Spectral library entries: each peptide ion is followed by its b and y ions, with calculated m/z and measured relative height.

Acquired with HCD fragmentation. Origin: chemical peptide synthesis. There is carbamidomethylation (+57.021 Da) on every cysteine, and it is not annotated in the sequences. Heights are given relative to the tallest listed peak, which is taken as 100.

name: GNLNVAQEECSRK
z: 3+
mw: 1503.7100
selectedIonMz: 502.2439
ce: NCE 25
mzs: [147.113,172.072,285.156,404.685,468.714,498.267,504.232,550.277,553.767,610.788,667.330,808.362]
intensities: [15,34,13,5,22,23,94,6,71,100,85,7]
annotation: ["y1","b2","b3","y6^2","y7^2","b5","y8^2","y4","y9^2","y10^2","y11^2","y6"]

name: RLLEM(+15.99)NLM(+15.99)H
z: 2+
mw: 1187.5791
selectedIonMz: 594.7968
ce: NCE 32
mzs: [156.077,270.192,303.112,330.181,383.277,387.202,416.196,443.744,512.319,530.239,659.354,677.275,773.397,806.317,886.482,1032.485,1033.517]
intensities: [100,2,16,3,5,6,2,5,11,1,6,1,28,1,18,1,13]
annotation: ["y1","b2","y2","b5^2","b3","b6^2","y3","b7^2","b4","y4","b5","y5","b6","y6","b7","y8","b8"]

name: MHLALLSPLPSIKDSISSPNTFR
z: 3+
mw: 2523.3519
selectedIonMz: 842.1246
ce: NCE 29
mzs: [175.119,269.107,322.187,382.191,453.228,566.312,626.320,634.331,679.396,721.363,766.428,774.904,802.447,808.395,831.446,863.481,879.973,921.479,923.489,976.565,980.031,1008.511,1036.573,1072.092,1123.538,1128.634,1251.633,1364.717,1451.749,1548.802,1758.938]
intensities: [10,100,5,59,30,32,10,12,23,11,18,65,3,36,4,4,40,10,68,15,40,19,34,55,27,54,18,4,6,20,8]
annotation: ["y1","b2","y2","b3","b4","b5","y11^2","y5","b6","y6","b7","y14^2","b15^2","y7","y15^2","b8","y16^2","y8","y17^2","b9","y18^2","y9","y19^2","y20^2","y10","y21^2","y11","y12","y13","y14","y16"]

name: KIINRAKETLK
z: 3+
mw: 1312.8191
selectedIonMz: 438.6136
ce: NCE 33
mzs: [147.113,242.186,260.197,313.211,348.729,355.270,361.245,412.777,423.264,477.298,480.285,490.287,527.822,536.827,584.364,593.369,618.382,689.419,696.452,824.547,959.563]
intensities: [46,6,13,1,1,1,9,1,1,2,11,4,21,90,21,100,2,3,9,1,3]
annotation: ["y1","b2","y2","b5^2","b6^2","b3","y3","b7^2","y7^2","b8^2","y8^2","y4","b9^2","y9^2","b10^2","y10^2","y5","y6","b6","b7","y8"]

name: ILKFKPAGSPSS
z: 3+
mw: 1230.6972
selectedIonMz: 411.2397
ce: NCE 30
mzs: [106.050,193.082,227.175,290.135,315.721,355.270,364.247,471.792,502.339,520.319,563.835,630.434,727.487,798.524,942.577]
intensities: [100,9,31,2,1,3,2,23,10,4,2,1,1,1,8]
annotation: ["y1","y2","b2","y3","b5^2","b3","b6^2","b9^2","b4","b10^2","b11^2","b5","b6","b7","b9"]

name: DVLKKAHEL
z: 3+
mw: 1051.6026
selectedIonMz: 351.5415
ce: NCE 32
mzs: [132.102,215.103,363.219,398.203,419.761,469.241,597.336,725.430,838.515]
intensities: [58,25,62,81,49,47,100,74,6]
annotation: ["y1","b2","y6^2","y3","y7^2","y4","y5","y6","y7"]

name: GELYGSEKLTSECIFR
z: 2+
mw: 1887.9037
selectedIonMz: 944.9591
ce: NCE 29
mzs: [175.119,187.071,300.155,595.302,713.853,795.385,811.377,851.927,864.410,977.494,1025.508,1153.603,1282.646,1294.616,1369.678,1426.699,1589.763]
intensities: [26,13,43,32,56,100,35,70,16,24,85,61,24,17,32,89,19]
annotation: ["y1","b2","b3","y4","y12^2","y13^2","y6","y14^2","b8","b9","y8","y9","y10","b12","y11","y12","y13"]

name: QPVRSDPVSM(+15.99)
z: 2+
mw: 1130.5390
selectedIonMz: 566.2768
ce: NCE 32
mzs: [166.053,226.119,253.085,325.187,342.177,352.154,390.704,440.238,449.206,481.288,483.754,502.247,564.233,568.320,651.265,683.347,780.400,807.367,879.468,906.435,966.500,1003.488]
intensities: [43,1,100,1,1,1,1,1,16,1,3,1,1,2,1,12,1,2,14,3,4,1]
annotation: ["y1","b2","y2","b3","b6^2","y3","b7^2","b8^2","y4","b4","b9^2","y9^2","y5","b5","y6","b6","b7","y7","b8","y8","b9","y9"]

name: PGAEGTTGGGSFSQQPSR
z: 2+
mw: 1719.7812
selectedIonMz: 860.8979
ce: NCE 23
mzs: [226.119,355.161,359.204,487.262,513.230,614.278,615.321,702.353,748.342,783.861,812.372,849.421,936.453,993.475,1050.496,1107.518,1208.565,1234.533,1309.613,1362.592,1366.635]
intensities: [16,59,100,33,29,28,16,27,14,29,12,18,16,24,35,60,56,13,19,39,51]
annotation: ["b3","b4","y3","y4","b6","b7","y5","y6","y15^2","y16^2","y17^2","y7","y8","y9","y10","y11","y12","b14","y13","b15","y14"]

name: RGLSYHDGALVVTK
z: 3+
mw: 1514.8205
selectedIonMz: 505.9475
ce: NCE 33
mzs: [147.113,248.160,327.214,347.229,357.688,414.246,415.201,443.712,446.297,479.230,535.773,551.798,559.381,577.309,585.307,595.314,630.419,634.841,680.367,685.365,687.440,714.368,802.467,829.395,886.417,939.526,957.454,1070.538,1169.606]
intensities: [20,28,1,10,14,7,25,26,4,100,76,1,2,37,21,1,1,2,1,1,7,2,10,1,1,1,2,2,1]
annotation: ["y1","y2","b3","y3","b6^2","b4","b7^2","b8^2","y4","b9^2","b10^2","y10^2","y5","b5","b11^2","y11^2","y6","b12^2","y13^2","b13^2","y7","b6","y8","b7","b8","y9","b9","b10","b11"]

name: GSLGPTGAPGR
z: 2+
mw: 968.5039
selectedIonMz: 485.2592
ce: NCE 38
mzs: [145.061,175.119,229.130,232.140,258.145,279.653,315.166,328.180,329.193,356.690,400.230,457.252,558.299,655.352,712.374,825.458]
intensities: [5,12,1,2,5,1,6,38,48,2,14,84,74,90,100,5]
annotation: ["b2","y1","y5^2","y2","b3","y6^2","b4","y7^2","y3","y8^2","y4","y5","y6","y7","y8","y9"]

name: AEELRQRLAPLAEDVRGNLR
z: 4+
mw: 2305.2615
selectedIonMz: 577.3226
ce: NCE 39
mzs: [175.119,201.087,288.203,308.188,330.130,356.537,357.722,402.246,413.898,415.236,442.241,459.267,498.783,515.275,527.306,534.301,569.992,571.817,616.674,620.344,639.370,655.862,673.696,674.888,702.735,714.437,739.410,796.923]
intensities: [14,6,1,2,2,1,100,1,1,3,2,10,1,2,1,4,1,2,1,9,3,3,2,3,1,1,4,28]
annotation: ["y1","b2","y2","y5^2","b3","b9^3","y6^2","y3","y11^3","y7^2","b7^2","y4","b8^2","y9^2","y14^3","b9^2","y15^3","y10^2","b16^3","y11^2","b11^2","y12^2","b18^3","b12^2","y18^3","y6","b13^2","b14^2"]

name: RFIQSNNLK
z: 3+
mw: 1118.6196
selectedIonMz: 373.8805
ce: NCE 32
mzs: [147.113,260.197,304.177,373.701,408.732,417.261,488.283,545.319,575.315]
intensities: [95,27,100,19,6,54,8,9,44]
annotation: ["y1","y2","b2","b6^2","y7^2","b3","y4","b4","y5"]

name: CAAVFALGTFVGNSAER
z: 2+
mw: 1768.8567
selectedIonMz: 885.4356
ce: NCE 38
mzs: [175.119,232.075,303.112,304.162,375.199,402.181,462.231,549.249,576.274,620.286,633.295,732.363,733.370,879.432,980.480,1037.501,1038.508,1150.585,1221.622,1368.691,1467.759,1538.796]
intensities: [17,37,100,1,3,9,4,2,3,2,12,7,2,9,9,43,14,19,19,24,5,2]
annotation: ["y1","b2","b3","y2","y3","b4","y4","b5","y5","b6","y6","y7","b7","y8","y9","y10","b10","y11","y12","y13","y14","y15"]